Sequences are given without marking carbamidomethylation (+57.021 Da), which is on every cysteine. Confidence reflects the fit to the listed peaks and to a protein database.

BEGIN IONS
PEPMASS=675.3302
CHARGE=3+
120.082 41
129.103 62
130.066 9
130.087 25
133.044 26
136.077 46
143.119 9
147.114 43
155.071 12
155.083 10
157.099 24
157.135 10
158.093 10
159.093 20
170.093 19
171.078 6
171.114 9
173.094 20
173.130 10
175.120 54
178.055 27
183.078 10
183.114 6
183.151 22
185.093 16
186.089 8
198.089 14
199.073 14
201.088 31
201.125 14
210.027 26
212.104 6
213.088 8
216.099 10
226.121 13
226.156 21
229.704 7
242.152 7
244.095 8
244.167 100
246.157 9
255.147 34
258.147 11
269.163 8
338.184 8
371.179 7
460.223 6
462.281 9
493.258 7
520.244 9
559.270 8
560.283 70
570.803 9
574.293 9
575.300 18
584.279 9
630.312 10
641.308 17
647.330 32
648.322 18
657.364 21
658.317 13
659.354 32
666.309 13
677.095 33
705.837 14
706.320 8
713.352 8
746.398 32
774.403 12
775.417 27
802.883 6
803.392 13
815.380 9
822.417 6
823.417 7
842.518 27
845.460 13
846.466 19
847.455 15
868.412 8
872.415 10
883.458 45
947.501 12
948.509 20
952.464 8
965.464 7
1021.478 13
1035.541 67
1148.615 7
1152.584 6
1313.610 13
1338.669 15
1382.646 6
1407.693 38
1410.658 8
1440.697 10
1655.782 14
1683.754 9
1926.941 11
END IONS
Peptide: PSQDRPPSSSLEECPIPK
Estimated confidence: near certain
Other possibilities: -
Chemical formula: C85H138N24O31S; Theoretical neutral mass: 2022.9681 Da; Precursor error: +0.4 ppm; Intensity explained: 24%; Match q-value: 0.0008; From protein: Guanine nucleotide exchange protein SMCR8 (SMCR8, Q8TEV9); Measured neutral mass: 2022.969 Da; Residues whose order the peaks leave open: Q3-R5, P6-S9, C14-I16
Interpreted peaks:
m/z 129.103: y1-H2O
m/z 130.087: y1-NH3
m/z 133.044: imm. C(cam)
m/z 147.114: y1
m/z 157.099: a2
m/z 185.093: b2
m/z 226.156: y2-H2O
m/z 244.167: y2
m/z 493.258: y8++
m/z 520.244: b10++
m/z 584.279: b5
m/z 641.308: b12++
m/z 705.837: b13++
m/z 872.415: y7
m/z 952.464: b9
m/z 1021.478: b10-H2O
m/z 1152.584: b11
m/z 1410.658: b13
m/z 1440.697: y13
m/z 1926.941: y17

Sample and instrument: Species: Homo sapiens. Recorded for this sample: strain: Jurkat clone E6-1; material: cells; medium: RPMI-1640 with 10% FBS. Cleaved with trypsin. Instrument: Q Exactive. Note that fragments of known charge are reported as if singly charged.